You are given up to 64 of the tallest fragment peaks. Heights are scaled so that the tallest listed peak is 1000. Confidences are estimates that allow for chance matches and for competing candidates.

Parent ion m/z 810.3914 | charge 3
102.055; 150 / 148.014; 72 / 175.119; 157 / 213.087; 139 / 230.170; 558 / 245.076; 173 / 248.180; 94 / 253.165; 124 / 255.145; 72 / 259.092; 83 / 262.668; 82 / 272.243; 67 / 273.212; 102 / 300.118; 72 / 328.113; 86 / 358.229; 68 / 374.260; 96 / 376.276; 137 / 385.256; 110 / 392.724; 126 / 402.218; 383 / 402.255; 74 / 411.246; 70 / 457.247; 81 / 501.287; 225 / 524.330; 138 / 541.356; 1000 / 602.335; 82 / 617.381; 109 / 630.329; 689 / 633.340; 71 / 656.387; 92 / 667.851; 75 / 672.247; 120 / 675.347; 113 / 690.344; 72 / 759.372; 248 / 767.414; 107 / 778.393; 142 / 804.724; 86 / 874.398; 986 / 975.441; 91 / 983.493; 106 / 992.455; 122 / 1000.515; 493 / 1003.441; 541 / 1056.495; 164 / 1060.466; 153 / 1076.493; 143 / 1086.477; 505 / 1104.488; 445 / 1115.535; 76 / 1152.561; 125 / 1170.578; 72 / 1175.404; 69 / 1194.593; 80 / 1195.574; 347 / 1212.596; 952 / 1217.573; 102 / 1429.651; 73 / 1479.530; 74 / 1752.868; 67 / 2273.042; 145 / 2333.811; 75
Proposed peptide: (tmt)-GDVEEDETIPDSEQDIRPR
Estimated confidence: 0.99
Other possibilities: none close
Formula: C97[13C]4H162N27[15N]O41 | Matched intensity: 79% | Protein match: Transportin-1 (Tnpo1, Q8BFY9) | Residues: 328-346 | Protein's organism: Mus musculus
Annotated peaks: [(102.06, "immonium E"), (175.12, "y1+"), (213.09, "int PD"), (230.17, "intact tag"), (245.08, "int ED"), (255.15, "y2-NH3+"), (259.09, "int EE"), (262.67, "y4-NH3++"), (300.12, "int PDS"), (392.72, "y6++"), (402.22, "b2+"), (411.25, "y3-NH3+"), (457.25, "y7++"), (501.29, "b3+"), (524.33, "y4-NH3+"), (541.36, "y4+"), (602.34, "a4+"), (630.33, "b4+"), (656.39, "y5+"), (672.25, "int PDSEQD"), (759.37, "b5+"), (767.41, "y6-NH3+"), (778.39, "y13++"), (874.40, "b6+"), (975.44, "a7+"), (983.49, "y8-NH3+"), (1000.52, "y8+"), (1003.44, "b7+"), (1076.49, "a8+"), (1086.48, "b8-H2O+"), (1104.49, "b8+"), (1115.54, "y9+"), (1194.59, "y10-H2O+"), (1195.57, "y10-NH3+"), (1212.60, "y10+"), (1217.57, "b9+"), (1429.65, "b11+")]

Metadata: The biological source of the sample is Mus musculus. Conditions of this sample: strain: C57BL/6J; genotype: wild type. Enzyme: trypsin. Acquisition instrument: Orbitrap Fusion Lumos.